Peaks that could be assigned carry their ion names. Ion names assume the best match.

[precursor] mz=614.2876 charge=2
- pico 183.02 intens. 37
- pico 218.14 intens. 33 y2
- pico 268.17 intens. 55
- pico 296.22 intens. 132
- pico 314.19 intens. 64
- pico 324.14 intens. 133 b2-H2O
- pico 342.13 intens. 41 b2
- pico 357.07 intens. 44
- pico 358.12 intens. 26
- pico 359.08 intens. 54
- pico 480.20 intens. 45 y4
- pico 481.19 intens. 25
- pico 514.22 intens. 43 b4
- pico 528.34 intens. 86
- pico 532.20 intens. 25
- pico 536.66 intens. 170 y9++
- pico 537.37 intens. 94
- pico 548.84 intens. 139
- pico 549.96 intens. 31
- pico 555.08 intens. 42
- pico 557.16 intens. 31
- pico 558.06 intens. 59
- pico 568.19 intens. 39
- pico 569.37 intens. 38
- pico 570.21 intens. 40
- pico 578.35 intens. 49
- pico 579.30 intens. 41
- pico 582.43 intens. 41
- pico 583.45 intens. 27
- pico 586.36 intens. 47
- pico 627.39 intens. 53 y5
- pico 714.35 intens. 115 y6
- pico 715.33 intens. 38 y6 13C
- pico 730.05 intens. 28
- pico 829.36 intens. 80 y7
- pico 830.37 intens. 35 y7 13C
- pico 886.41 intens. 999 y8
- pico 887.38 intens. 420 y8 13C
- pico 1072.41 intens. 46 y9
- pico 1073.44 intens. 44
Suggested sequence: (ac)-LWGDSFFDAK [0.85]; else something unlisted [0.15]
PTMs: acetylation on the N-terminus
Formula: C59H78N12O17
Calculated mass: 1226.5608 Da
Precursor mass error: -0.1 ppm
Intensity explained: 63%
Measured neutral mass: 1226.561 Da
Order taken from the database: F7-D8, A9-K10

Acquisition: This one is from Trypanosoma cruzi Dm28c. Sample details: strain: Dm28c; genotype: wild type. Proteins were cut into peptides with trypsin. These spectra were measured on LTQ Orbitrap XL ETD. Fragment tolerance: 0.5 m/z.